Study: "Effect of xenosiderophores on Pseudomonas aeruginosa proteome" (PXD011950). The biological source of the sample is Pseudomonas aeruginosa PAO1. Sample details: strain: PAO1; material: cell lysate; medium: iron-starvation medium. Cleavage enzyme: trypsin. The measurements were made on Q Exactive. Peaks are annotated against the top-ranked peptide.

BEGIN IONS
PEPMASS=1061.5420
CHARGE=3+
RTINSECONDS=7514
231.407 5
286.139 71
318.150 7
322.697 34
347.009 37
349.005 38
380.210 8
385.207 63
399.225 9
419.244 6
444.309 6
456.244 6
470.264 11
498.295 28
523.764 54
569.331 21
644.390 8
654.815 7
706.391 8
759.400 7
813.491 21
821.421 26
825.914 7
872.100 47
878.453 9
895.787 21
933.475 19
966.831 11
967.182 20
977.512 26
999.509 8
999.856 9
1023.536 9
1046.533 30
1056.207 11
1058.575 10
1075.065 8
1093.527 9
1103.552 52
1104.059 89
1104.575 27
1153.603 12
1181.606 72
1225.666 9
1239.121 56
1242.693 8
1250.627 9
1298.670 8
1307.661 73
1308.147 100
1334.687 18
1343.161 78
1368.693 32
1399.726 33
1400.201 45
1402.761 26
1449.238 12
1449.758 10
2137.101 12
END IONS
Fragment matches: 444.309 y3 +RLR, 644.390 y5 +AE, 322.697 y5(2+), 759.400 y6 +D, 380.210 y6(2+), 1046.533 y9 +SAE, 523.764 y9(2+), 825.914 y15(2+), 1075.065 y20(2+), 1103.552 y21(2+) +G, 1181.606 y23(2+) +GV, 1239.121 y24(2+) +D, 1307.661 y25(2+) +H, 1343.161 y26(2+) +A, 1399.726 y27(2+) +L, 1449.238 y28(2+) +V, 286.139 b3 +DAV, 385.207 b4 +V, 498.295 b5 +L, 569.331 b6 +A, 706.391 b7 +H, 821.421 b8 +D, 878.453 b9 +G, 977.512 b10 +V, 2137.101 b22, 1104.059 b23-17(2+)
ID: DAVVLAHDGVGGTQLVGYVVADSAEDAERLR
How sure: 90%
Mods: none | Elemental formula: C136H220N40O48 | Precursor error: +1.2 ppm | Bond coverage: 14 of 30 | From protein: Pyoverdine synthetase D (pvdD, Q9I182) | Organism: Pseudomonas aeruginosa | Neutral mass: 3181.604 Da